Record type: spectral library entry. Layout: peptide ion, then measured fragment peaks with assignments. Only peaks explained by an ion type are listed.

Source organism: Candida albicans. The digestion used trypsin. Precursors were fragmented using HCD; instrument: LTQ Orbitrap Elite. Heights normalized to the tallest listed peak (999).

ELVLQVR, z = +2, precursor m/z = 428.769
101.072 | 108 imm. Q
102.056 | 167 a1
112.088 | 61 imm. R-17
158.093 | 139 y1-17
175.120 | 505 y1
215.140 | 771 a2
225.124 | 117 b2-18
243.135 | 245 b2
257.162 | 96 y2-17
258.169 | 39 y4^2
274.189 | 214 y2
324.194 | 72 b3-18
341.220 | 51 internal VLQ
384.237 | 48 y3-18
385.217 | 91 y3-17
402.248 | 544 y3
498.307 | 76 y4-17
515.333 | 999 y4
614.402 | 742 y5
Certainty: 99%

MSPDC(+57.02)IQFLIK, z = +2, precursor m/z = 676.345
101.072 | 101 imm. Q
104.054 | 269 imm. M
120.082 | 999 imm. F
129.103 | 312 y1-18
130.087 | 202 y1-17
133.044 | 48 imm. C(cam)
147.114 | 381 y1
191.086 | 252 a2
219.081 | 88 b2
242.188 | 37 y2-18
260.198 | 139 y2
373.120 | 180 internal PDC(+57.02)
373.282 | 58 y3
389.219 | 47 internal IQF
520.352 | 95 y4
567.308 | 281 y9^2
614.260 | 89 internal PDC(+57.02)IQ
648.412 | 97 y5
761.333 | 119 internal PDC(+57.02)IQF
761.495 | 61 y6
921.529 | 117 y7
1036.556 | 203 y8
1133.612 | 101 y9
Certainty: 99%

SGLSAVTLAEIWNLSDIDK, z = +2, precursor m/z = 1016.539
102.056 | 279 imm. E
129.103 | 829 y1-18
130.087 | 427 y1-17
147.114 | 889 y1
159.092 | 442 imm. W
240.135 | 253 b3-18
258.147 | 458 b3
262.143 | 450 y2
345.179 | 330 b4
398.205 | 732 b5-18
414.214 | 323 internal IWN
416.218 | 791 b5
515.287 | 316 b6
577.287 | 736 y5
690.375 | 319 y6
729.400 | 248 b8
804.412 | 724 y7
990.476 | 579 y8
1103.566 | 445 y9
1232.627 | 589 y10
1303.656 | 999 y11
1416.734 | 341 y12
1417.732 | 345 y12+i
1517.773 | 817 y13
Certainty: 99%

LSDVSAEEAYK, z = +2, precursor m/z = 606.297
102.056 | 209 imm. E
129.103 | 920 y1-18
130.087 | 403 y1-17
136.076 | 585 imm. Y
147.114 | 744 y1
159.078 | 117 internal SA
159.113 | 66 internal VS-28
169.098 | 133 internal VS-18
173.129 | 758 a2
183.114 | 168 b2-18
187.109 | 485 internal VS
201.088 | 125 internal AE
201.124 | 605 b2
203.067 | 84 internal SD
215.105 | 81 internal DV
240.136 | 64 internal VSA-18
258.147 | 62 internal VSA
284.126 | 77 internal SDV-18
288.120 | 102 internal SAE
298.141 | 506 b3-18
302.135 | 74 internal SDV
310.178 | 333 y2
316.152 | 700 b3
330.131 | 165 internal AEE
381.215 | 298 y3
417.164 | 108 internal SAEE
492.244 | 64 y4-18
510.259 | 222 y4
639.301 | 143 y5
710.337 | 258 y6
797.372 | 999 y7
896.442 | 269 y8
1011.469 | 425 y9
1098.500 | 496 y10
Certainty: 99%

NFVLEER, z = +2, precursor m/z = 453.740
102.056 | 141 imm. E
112.088 | 59 imm. R-17
120.082 | 999 imm. F
158.093 | 120 y1-17
175.120 | 582 y1
234.125 | 897 a2
245.094 | 69 b2-17
262.120 | 199 b2
287.136 | 105 y2-17
304.163 | 404 y2
361.189 | 104 b3
433.207 | 248 y3
546.291 | 810 y4
628.339 | 52 y5-17
645.360 | 767 y5
792.431 | 59 y6
Certainty: 99%

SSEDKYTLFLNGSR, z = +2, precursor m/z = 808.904
102.056 | 249 imm. E
120.082 | 364 imm. F
136.076 | 328 imm. Y
147.077 | 120 a2
157.062 | 116 b2-18
158.093 | 85 y1-17
175.072 | 208 b2
175.120 | 329 y1
187.145 | 165 internal TL-28
197.130 | 48 internal TL-18
199.073 | 68 internal SE-18
215.140 | 301 internal TL
217.083 | 133 internal SE
244.132 | 307 internal DK
245.079 | 90 internal ED
286.105 | 214 b3-18
319.173 | 124 y3
332.111 | 52 internal SED
401.135 | 48 b4-18
416.193 | 84 y4-17
419.145 | 160 b4
433.218 | 178 y4
546.304 | 232 y5
547.243 | 61 b5
599.835 | 96 y10^2
657.350 | 88 y11^2
682.312 | 47 a6
692.292 | 123 b6-18
693.375 | 456 y6
710.302 | 212 b6
793.351 | 52 b7-18
799.892 | 119 precursor-18^2
806.456 | 425 y7
907.506 | 924 y8
1052.557 | 57 y9-18
1070.569 | 999 y9
1198.663 | 119 y10
1313.695 | 136 y11
Certainty: 99%